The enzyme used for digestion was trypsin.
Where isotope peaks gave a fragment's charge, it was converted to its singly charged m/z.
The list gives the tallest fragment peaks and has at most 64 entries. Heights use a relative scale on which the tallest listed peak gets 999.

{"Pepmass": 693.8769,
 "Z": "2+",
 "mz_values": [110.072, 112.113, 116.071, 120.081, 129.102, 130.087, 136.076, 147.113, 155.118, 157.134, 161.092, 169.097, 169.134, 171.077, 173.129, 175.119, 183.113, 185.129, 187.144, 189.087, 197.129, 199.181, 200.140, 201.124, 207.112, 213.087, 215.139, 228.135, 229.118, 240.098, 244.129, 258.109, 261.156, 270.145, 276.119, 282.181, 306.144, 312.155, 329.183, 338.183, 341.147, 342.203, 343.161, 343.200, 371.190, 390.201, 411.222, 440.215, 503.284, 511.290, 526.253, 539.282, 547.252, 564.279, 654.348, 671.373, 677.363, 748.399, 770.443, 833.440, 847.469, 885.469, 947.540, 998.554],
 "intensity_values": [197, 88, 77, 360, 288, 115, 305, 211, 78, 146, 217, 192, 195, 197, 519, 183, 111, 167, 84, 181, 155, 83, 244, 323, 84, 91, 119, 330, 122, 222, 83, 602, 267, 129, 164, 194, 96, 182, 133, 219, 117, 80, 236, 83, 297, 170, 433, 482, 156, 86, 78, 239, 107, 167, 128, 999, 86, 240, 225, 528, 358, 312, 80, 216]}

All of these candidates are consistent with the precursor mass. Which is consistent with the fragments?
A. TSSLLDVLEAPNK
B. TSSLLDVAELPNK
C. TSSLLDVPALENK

TSSLLDVPALENK, option C.

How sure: 99%
Interpreted peaks: [(671.37, "y6"), (258.11, "b3-H2O"), (411.22, "internal-PALE"), (885.47, "y8"), (371.19, "b4-H2O"), (129.10, "y1-H2O"), (261.16, "y2"), (770.44, "y7"), (161.09, "a2"), (998.55, "y9"), (147.11, "y1"), (171.08, "b2-H2O"), (282.18, "internal-PAL"), (312.16, "internal-DVP"), (189.09, "b2"), (390.20, "y3"), (276.12, "b3"), (503.28, "y4"), (654.35, "y6-NH3"), (130.09, "y1-NH3"), (244.13, "y2-NH3"), (342.20, "internal-LLD")]